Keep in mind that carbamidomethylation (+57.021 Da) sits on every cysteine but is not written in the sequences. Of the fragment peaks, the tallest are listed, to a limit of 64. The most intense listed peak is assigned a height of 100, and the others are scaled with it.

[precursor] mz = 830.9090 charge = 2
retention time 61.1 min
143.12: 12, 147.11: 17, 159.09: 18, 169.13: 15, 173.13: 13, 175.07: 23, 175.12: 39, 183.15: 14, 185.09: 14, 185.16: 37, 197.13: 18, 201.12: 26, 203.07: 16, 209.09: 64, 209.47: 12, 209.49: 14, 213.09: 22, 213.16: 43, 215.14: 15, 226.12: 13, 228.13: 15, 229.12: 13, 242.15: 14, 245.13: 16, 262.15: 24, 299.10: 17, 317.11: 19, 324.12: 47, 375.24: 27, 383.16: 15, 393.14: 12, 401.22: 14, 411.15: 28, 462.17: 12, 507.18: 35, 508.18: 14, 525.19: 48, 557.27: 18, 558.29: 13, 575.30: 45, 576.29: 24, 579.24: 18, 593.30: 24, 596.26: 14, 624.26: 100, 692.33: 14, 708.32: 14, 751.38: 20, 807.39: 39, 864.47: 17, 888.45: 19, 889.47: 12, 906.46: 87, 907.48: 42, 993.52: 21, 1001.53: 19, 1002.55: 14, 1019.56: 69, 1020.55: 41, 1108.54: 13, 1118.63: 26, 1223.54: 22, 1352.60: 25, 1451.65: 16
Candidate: EPDSNVIVVDW[Dioxidation]LSR (0.90)
Calculated monoisotopic mass: 1659.8104 Da
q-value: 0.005
Source protein: Lipoprotein lipase (LPL, P06858)
Protein positions: 103-116
Protein's organism: Homo sapiens
Peak identities: 159.09 immonium W, 173.13 internal-LS-CO, 175.07 internal-DS-CO, 175.12 y1, 185.09 internal-PD-CO, 185.16 internal-VI-CO, 201.12 internal-LS, 203.07 internal-DS, 209.09 b2-H2O, 213.09 internal-PD, 213.16 internal-VI, 245.13 y2-NH3, 262.15 y2, 299.10 internal-DSN-H2O, 317.11 internal-DSN, 324.12 b3-H2O, 375.24 y3, 411.15 b4-H2O, 525.19 b5-H2O, 575.30 y4-H2O, 576.29 y4-NH3, 593.30 y4, 624.26 b6-H2O, 708.32 y5, 807.39 y6, 888.45 y7-H2O, 906.46 y7, 1001.53 y8-H2O, 1019.56 y8, 1118.63 y9

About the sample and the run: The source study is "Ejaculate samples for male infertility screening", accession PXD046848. The specimen is from Homo sapiens. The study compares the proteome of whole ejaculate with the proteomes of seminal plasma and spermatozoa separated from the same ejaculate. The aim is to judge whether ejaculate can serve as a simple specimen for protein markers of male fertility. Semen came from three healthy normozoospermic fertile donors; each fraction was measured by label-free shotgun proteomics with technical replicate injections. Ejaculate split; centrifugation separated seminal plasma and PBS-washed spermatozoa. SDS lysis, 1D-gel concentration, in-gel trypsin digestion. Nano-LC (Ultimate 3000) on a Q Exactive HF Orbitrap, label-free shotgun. Conditions of this sample: material: whole ejaculate; clinical group: healthy normozoospermic fertile. The protease used was trypsin. Acquisition was done on Q Exactive HF.